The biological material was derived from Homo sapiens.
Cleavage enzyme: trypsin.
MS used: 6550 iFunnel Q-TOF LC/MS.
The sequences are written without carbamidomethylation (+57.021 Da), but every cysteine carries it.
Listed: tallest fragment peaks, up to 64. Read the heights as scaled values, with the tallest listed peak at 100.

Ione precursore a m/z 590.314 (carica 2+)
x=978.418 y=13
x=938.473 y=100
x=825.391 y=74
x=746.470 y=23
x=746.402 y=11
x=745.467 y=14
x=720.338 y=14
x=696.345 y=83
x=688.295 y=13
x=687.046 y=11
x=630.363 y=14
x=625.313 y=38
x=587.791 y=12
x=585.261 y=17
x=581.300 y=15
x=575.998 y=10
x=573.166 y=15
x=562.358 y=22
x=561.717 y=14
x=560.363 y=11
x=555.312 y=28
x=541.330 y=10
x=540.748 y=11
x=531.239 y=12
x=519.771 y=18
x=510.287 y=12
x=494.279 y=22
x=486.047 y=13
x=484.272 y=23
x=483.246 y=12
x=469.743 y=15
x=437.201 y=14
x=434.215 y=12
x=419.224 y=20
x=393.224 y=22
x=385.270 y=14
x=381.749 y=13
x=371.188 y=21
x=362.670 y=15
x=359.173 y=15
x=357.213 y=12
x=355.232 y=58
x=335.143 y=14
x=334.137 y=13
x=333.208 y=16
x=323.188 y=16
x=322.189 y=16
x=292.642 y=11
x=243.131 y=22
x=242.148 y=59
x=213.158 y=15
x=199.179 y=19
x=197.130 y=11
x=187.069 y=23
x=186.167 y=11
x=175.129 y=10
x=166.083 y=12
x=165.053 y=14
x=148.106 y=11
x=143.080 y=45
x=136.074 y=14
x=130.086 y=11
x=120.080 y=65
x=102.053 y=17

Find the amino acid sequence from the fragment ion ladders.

Precursor: m/z 590.314; charge: 2+; neutral mass: 1178.613 Da.

Reading from the C-terminal end, the y series starts at water plus a proton (19.018):
y2 322.189: +303.171 = a gap (could be F + R, in either order)
y3 393.224: +71.035 = A
y4 494.279: +101.055 = T
y5 625.313: +131.034 = M
y6 696.345: +71.032 = A
y7 825.391: +129.046 = E
y8 938.473: +113.082 = L/I
Spacing between the final y ion and MH+: 241.15 = a gap (could be L/I + Q, in either order)

b-ion ladder, read starting at the N-terminus, from a single proton (1.007):
b2 143.080: +142.073 = maybe A + A
b3 242.148: +99.068 = V
b4 355.232: +113.084 = L/I
b5 484.272: +129.040 = E
b6 555.312: +71.040 = A

Putting the steps together: {142.073}VLEAMTA{303.171}. This is not a full sequence. L is written for L/I.

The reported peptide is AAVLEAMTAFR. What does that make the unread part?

AA weighs 142.074, for the gap of 142.073.
FR weighs 303.170, for the gap of 303.171.
Calculated mass 1178.612 Da; observed 1178.613 Da.

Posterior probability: 99%
Marked peaks: 322.189 = y2 | 393.224 = y3 | 494.279 = y4 | 625.313 = y5 | 696.345 = y6 | 825.391 = y7 | 938.473 = y8 | 469.743 = y8 2+ | 143.080 = b2 | 242.148 = b3 | 355.232 = b4 | 484.272 = b5 | 555.312 = b6 | 581.300 = precursor-H2O 2+ | 213.158 = internal-VL | 243.131 = internal-LE | 102.053 = immonium E | 120.080 = immonium F